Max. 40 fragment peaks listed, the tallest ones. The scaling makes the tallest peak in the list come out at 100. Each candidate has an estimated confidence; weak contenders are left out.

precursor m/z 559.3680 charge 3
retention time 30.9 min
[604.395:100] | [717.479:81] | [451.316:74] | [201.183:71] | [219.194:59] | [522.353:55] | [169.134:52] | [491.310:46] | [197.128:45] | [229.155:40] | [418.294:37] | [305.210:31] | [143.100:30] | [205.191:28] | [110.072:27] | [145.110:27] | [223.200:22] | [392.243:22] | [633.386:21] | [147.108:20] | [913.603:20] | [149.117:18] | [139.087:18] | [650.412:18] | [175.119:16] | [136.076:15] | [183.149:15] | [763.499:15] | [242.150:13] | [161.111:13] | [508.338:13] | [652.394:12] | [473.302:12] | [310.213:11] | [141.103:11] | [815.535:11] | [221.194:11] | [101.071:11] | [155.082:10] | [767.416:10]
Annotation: 101.071 imm Q, 305.210 tag ion, 310.213 int LPV, 392.243 b1, 451.316 y1, 473.302 b2-H2O, 491.310 b2, 522.353 y2, 604.395 b3, 633.386 y3-NH3, 650.412 y3, 717.479 b4, 763.499 y4, 913.603 b6
Match: (itraq8)-SVLLPVLQAK(itraq8)
P(correct): 99%
Runners-up: nothing close
Mods: an iTRAQ 8-plex tag on the N-terminus and an iTRAQ 8-plex tag on K10
Molecular formula: C64[13C]14H138N18[15N]2O19
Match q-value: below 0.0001
Measured neutral mass: 1675.082 Da
Order taken from the database: P5-V6

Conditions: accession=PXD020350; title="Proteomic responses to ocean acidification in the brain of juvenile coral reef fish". Organism of origin: Acanthochromis polyacanthus. Protease for the digest: trypsin. The instrument in this experiment was Q Exactive HF.